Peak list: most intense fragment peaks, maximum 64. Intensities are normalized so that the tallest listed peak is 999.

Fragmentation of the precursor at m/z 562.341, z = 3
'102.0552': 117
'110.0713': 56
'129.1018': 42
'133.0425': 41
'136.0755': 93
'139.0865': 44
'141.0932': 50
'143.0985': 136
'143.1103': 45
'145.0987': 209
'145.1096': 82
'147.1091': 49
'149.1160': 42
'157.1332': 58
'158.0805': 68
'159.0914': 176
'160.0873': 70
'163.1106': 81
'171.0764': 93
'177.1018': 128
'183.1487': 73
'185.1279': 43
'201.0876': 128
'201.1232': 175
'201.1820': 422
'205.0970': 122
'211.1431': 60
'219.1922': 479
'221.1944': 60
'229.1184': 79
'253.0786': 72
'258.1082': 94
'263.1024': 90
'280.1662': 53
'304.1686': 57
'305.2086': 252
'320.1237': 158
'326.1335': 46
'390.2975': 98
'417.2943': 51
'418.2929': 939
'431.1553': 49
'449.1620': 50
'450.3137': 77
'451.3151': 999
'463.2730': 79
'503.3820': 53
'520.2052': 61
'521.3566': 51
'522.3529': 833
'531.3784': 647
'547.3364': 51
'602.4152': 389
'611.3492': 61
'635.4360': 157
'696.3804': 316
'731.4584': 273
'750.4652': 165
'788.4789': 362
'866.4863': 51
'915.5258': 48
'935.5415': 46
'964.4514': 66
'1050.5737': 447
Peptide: (itraq8)-LIAEGFDLAK(itraq8)
Confidence: 99%
Competing matches: nothing close
Modifications: an iTRAQ 8-plex tag on the N-terminus and an iTRAQ 8-plex tag on K10
Chemical formula: C64[13C]14H129N17[15N]2O21
Calculated monoisotopic mass: 1684.0021 Da
Share of listed intensity explained: 65%
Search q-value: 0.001
From protein: T-complex protein 1 subunit zeta (C7M84_002812, A0A423TPV2)
Precursor neutral mass: 1684.001 Da
Order not shown by the fragments: none
Explained peaks: 451.3151 (y1), 418.2929 (b1), 522.3529 (y2), 531.3784 (b2), 1050.5737 (b7), 602.4152 (b3), 788.4789 (b5), 731.4584 (b4), 305.2086 (tag ion), 201.1232 (DL-CO internal), 750.4652 (y4), 320.1237 (GFD internal), 635.4360 (y3), 177.1018 (GF-CO internal), 201.0876 (AE internal), 205.0970 (GF internal), 102.0552 (Imm-E), 390.2975 (a1), 258.1082 (AEG internal), 263.1024 (FD internal), 229.1184 (DL internal), 157.1332 (IA-CO internal), 503.3820 (a2), 449.1620 (EGFD internal), 935.5415 (b6), 185.1279 (IA internal)

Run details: Material from Penaeus vannamei was analysed. Conditions of this sample: material: hepatopancreas; treatment: white spot syndrome virus infection; time: 12 h post infection. The digesting enzyme was trypsin. The mass spectrometer was Q Exactive HF.